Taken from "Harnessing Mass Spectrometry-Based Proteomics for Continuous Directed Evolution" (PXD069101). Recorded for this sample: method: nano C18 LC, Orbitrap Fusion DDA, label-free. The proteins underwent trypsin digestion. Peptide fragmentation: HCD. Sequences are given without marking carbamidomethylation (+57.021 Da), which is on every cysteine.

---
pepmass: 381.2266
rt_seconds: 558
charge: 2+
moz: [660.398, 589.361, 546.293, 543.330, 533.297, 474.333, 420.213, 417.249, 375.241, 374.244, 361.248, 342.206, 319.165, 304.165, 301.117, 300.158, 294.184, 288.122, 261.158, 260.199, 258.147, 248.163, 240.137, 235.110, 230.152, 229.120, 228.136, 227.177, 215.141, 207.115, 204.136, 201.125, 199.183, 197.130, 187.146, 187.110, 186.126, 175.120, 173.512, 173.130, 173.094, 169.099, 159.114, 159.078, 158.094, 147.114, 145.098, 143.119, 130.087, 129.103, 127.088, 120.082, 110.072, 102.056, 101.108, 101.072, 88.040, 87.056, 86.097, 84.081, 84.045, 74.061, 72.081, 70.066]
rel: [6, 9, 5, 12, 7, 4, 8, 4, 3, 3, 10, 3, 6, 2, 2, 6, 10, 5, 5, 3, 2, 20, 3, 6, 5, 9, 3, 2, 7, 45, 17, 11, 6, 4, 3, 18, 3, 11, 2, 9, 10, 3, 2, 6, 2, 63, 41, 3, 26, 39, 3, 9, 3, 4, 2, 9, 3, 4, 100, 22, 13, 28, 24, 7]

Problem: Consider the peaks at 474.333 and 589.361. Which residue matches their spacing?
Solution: Here the gap is 115.028, a match for aspartate (D) with its residue mass of 115.027.

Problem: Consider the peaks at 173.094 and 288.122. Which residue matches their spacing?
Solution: The difference is 115.028, which corresponds to aspartate (D), residue mass 115.027.

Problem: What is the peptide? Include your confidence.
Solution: TADILTK (99%)

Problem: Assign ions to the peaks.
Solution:
147.114	y1
248.163	y2
361.248	y3
474.333	y4
589.361	y5
660.398	y6
173.094	b2
288.122	b3
129.103	y1-18
130.087	y1-17
230.152	y2-18
74.061	a1
145.098	a2
187.146	LT-28 internal
197.130	LT-18 internal
199.183	IL-28 internal
201.125	DI-28 internal
215.141	LT internal
227.177	IL internal
229.120	DI internal
300.158	ADI internal
342.206	DIL internal
84.081	immonium K-17
86.097	immonium L/I
88.040	immonium D
101.108	immonium K

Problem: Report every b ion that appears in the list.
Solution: b2 and b3.